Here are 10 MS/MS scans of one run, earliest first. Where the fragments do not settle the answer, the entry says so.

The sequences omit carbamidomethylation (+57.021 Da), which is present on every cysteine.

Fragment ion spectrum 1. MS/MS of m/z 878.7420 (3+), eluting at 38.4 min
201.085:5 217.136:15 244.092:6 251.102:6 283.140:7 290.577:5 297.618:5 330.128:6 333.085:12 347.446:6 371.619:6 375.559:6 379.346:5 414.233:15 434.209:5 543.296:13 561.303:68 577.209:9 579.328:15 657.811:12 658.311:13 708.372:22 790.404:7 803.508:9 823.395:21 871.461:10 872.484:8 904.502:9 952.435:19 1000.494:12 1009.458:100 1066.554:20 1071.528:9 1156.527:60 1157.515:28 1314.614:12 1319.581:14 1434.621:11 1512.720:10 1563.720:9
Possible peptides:
* GDKLKEAEEAGADYFGEDEYIQR with an M+1 precursor [99%]
Bond coverage: 12 of 22
Species: Pseudoramibacter alactolyticus
Neutral mass: 2633.204 Da (M+1 peak)
Assignments: 579.328: y4, 708.372: y5, 823.395: y6, 952.435: y7, 1009.458: y8, 1156.527: y9, 1319.581: y10, 1434.621: y11, 414.233: b4, 871.461: b8, 1000.494: b9, 1071.528: b10, 1314.614: b13, 657.811: b13++, 283.140: b3-H2O, 1157.515: b21-NH3++, 201.085: int(EA), 244.092: int(GAD), 330.128: int(EAE), 658.311: b13++ isotope

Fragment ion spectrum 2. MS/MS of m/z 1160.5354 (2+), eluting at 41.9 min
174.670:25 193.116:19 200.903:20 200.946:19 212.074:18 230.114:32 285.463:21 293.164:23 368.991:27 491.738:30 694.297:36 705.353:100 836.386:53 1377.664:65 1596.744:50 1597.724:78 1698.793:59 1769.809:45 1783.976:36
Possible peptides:
* TQYSAATGYTYYLMPASSSTR with an M+1 precursor [60%]
Neutral mass: 2319.056 Da (M+1 peak)
Assignments: 705.353: y7, 836.386: y8, 1596.744: y14, 230.114: b2

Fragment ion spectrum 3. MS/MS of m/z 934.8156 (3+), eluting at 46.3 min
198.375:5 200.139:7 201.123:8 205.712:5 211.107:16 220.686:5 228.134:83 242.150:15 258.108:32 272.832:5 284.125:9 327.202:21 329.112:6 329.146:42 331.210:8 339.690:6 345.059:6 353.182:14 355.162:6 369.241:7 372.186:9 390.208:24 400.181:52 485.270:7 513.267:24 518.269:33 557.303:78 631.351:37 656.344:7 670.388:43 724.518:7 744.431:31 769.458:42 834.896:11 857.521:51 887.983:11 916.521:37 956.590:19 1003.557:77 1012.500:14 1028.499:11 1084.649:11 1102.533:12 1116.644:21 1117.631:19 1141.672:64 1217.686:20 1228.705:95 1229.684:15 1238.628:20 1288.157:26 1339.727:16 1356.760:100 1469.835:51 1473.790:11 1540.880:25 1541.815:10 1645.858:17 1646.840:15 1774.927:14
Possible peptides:
* VQVTEENEVKGDAGQ[Deamidated]TLSFVLPEGVR [45%]
* VQVTEENEVKGDAGQTLSFVLPEGVR with an M+1 precursor [30%]
* VQVTEEN[Deamidated]EVKGDAGQTLSFVLPEGVR [10%]
Species: Pseudoramibacter alactolyticus
Neutral mass: 2801.425 Da
Assignments under the best match: 331.210: y3, 670.388: y6, 769.458: y7, 916.521: y8, 1003.557: y9, 1116.644: y10, 1217.686: y11, 1646.840: y16, 1774.927: y17, 887.983: y17++, 1238.628: y23++, 1288.157: y24++, 228.134: b2, 327.202: b3, 557.303: b5, 1028.499: b9, 211.107: b2-NH3, 834.896: b16-H2O++, 200.139: a2, 258.108: int(AGQ[Deamidated]), 284.125: int(PEG), 372.186: int(KGDA)

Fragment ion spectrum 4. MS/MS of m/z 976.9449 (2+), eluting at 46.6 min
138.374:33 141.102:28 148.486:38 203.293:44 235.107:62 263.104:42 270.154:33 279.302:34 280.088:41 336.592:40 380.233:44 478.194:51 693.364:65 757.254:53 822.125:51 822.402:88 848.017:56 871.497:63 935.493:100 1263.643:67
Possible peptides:
* FDNTFDNYIENM[Oxidation]ITAK with an M+1 precursor [90%]
Bond coverage: 5 of 15
Neutral mass: 1951.875 Da (M+1 peak)
Assignments: 693.364: y6, 822.402: y7, 935.493: y8, 263.104: b2, 478.194: b4, 871.497: y8-CH4SO, 235.107: a2

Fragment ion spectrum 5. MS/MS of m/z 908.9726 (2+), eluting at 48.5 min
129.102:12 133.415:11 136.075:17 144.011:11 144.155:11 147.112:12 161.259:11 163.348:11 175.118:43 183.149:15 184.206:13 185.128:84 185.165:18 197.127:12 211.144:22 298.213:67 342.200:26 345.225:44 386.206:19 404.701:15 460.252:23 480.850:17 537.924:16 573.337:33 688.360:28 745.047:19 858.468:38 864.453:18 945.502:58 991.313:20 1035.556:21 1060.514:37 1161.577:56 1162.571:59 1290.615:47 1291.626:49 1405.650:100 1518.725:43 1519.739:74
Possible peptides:
* LAILDETDSGLDIDAVR with an M+1 precursor [99%]
Bond coverage: 13 of 16
Species: Pseudoramibacter alactolyticus
Neutral mass: 1815.931 Da (M+1 peak)
Assignments: 175.118: y1, 345.225: y3, 460.252: y4, 573.337: y5, 688.360: y6, 858.468: y8, 945.502: y9, 1060.514: y10, 1161.577: y11, 1290.615: y12, 1405.650: y13, 1518.725: y14, 185.128: b2, 298.213: b3, 342.200: int(ILD), 1162.571: y11 isotope, 1291.626: y12 isotope, 1519.739: y14 isotope

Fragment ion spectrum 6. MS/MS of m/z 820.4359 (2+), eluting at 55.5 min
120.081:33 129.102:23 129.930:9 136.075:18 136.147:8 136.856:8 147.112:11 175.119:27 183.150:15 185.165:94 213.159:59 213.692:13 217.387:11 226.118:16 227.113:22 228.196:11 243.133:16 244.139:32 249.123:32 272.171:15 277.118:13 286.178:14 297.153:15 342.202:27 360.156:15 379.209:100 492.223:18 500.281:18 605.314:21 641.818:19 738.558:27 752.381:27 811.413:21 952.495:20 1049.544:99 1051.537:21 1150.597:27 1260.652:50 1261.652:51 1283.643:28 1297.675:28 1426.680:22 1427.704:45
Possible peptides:
* VIEFTPSLFLSEEK with an M+1 precursor [99%]
Bond coverage: 8 of 13
Species: Pseudoramibacter alactolyticus
Neutral mass: 1638.857 Da (M+1 peak)
Assignments: 147.112: y1, 605.314: y5, 752.381: y6, 952.495: y8, 1049.544: y9, 1150.597: y10, 1297.675: y11, 213.159: b2, 342.202: b3, 129.102: y1-H2O, 185.165: a2, 811.413: prec-NH3++, 243.133: int(IE), 249.123: int(FT), 277.118: int(EF), 120.081: F immonium

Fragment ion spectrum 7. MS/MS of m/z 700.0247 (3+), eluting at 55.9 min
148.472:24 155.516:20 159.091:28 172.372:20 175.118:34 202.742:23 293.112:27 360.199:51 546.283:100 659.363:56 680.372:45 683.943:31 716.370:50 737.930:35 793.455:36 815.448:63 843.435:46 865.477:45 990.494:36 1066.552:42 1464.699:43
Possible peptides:
* TTHFSGLVFYEGVLWGQR with an M+1 precursor [90%]
Bond coverage: 7 of 17
Species: Pseudoramibacter alactolyticus
Neutral mass: 2097.052 Da (M+1 peak)
Assignments: 175.118: y1, 360.199: y3, 546.283: y4, 659.363: y5, 815.448: y7, 843.435: b8, 990.494: b9, 293.112: int(YE), 159.091: W immonium

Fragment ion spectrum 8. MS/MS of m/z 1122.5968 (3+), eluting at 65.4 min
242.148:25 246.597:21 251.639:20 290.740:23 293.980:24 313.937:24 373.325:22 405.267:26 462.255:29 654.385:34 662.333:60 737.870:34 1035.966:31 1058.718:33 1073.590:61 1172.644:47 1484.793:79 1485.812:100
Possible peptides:
* QIVAEIPDGATLQLGIGGM[Oxidation]PNTVGQLIAESDLK with an M+1 precursor [50%]
* QIVAEIP[Oxidation]DGATLQLGIGGMPNTVGQLIAESDLK with an M+1 precursor [5%]
Neutral mass: 3364.769 Da (M+1 peak)
Assignments under the best match: 462.255: y4, 662.333: y6, 1073.590: y10, 1172.644: y11, 1484.793: y14, 242.148: b2, 654.385: b6

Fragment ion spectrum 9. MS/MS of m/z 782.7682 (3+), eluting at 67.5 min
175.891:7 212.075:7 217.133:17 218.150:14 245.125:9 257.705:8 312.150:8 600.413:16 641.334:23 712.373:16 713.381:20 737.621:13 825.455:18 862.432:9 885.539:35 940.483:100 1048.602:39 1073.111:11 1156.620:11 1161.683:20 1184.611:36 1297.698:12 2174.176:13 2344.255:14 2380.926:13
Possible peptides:
* RLNAGEALDPFLYGDIGVLLAK with an M+1 precursor [90%]
Bond coverage: 9 of 21
Species: Pseudoramibacter alactolyticus
Neutral mass: 2345.283 Da (M+1 peak)
Assignments: 218.150: y2, 600.413: y6, 885.539: y9, 1048.602: y10, 1161.683: y11, 641.334: b6, 712.373: b7, 825.455: b8, 940.483: b9, 1184.611: b11, 1297.698: b12, 713.381: b7 isotope

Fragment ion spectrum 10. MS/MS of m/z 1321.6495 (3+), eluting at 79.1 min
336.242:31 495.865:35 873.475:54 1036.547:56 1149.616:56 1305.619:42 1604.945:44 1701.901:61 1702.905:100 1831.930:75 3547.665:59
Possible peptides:
* ANPWIYSSVGYQVGSGYTTVEPIN[Deamidated]DLLYQAEASVIR with an M+1 precursor [55%]
Neutral mass: 3961.927 Da (M+1 peak)
Assignments: 873.475: y8, 1036.547: y9, 1149.616: y10, 1702.905: y15, 1831.930: y16

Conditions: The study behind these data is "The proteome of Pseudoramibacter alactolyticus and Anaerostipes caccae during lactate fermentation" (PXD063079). The study covers Anaerostipes caccae and Pseudoramibacter alactolyticus. Protease: trypsin. Fragment spectra were generated by HCD and measured on Q Exactive.